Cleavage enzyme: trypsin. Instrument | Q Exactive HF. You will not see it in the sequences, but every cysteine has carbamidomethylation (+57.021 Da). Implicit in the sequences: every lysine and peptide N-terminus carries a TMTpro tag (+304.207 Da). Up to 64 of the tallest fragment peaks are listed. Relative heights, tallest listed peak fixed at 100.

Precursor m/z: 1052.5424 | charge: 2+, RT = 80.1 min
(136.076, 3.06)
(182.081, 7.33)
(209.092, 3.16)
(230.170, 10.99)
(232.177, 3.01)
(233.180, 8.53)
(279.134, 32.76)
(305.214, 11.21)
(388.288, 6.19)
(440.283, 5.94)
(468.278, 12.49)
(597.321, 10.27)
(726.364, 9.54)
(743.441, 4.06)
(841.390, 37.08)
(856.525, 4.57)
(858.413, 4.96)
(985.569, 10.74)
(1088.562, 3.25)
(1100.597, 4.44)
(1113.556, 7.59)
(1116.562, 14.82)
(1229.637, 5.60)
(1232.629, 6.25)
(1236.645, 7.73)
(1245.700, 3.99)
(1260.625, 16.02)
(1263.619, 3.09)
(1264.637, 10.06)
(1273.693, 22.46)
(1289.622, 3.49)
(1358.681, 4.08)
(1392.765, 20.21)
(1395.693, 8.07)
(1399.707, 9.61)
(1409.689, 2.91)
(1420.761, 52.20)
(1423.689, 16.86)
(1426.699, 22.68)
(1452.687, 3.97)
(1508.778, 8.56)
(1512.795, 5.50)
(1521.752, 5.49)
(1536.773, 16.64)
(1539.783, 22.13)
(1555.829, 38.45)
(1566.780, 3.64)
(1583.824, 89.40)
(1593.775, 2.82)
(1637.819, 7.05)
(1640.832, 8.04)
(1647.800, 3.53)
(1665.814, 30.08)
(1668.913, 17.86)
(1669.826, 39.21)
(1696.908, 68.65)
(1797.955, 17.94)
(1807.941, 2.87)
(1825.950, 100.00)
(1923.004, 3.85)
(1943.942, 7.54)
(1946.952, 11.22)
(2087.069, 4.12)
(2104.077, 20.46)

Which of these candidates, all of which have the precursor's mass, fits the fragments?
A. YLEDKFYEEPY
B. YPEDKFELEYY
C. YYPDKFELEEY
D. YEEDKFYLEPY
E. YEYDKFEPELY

The answer is D. Matched b and y ions by option: 6 for A, 4 for B, 3 for C, 12 for D and 5 for E.

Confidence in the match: firm
What each peak is:
136.076 Imm-Y
182.081 y1+
279.134 y2+
305.214 whole tag
440.283 a1+
468.278 b1+
597.321 b2+
726.364 b3+
743.441 internal KFY
841.390 b4+
856.525 internal KFYL
1245.700 a5+
1273.693 b5+
1392.765 a6+
1420.761 b6+
1555.829 a7+
1583.824 b7+
1668.913 a8+
1696.908 b8+
1797.955 a9+
1807.941 b9-H2O+
1825.950 b9+
1923.004 b10+
2104.077 p+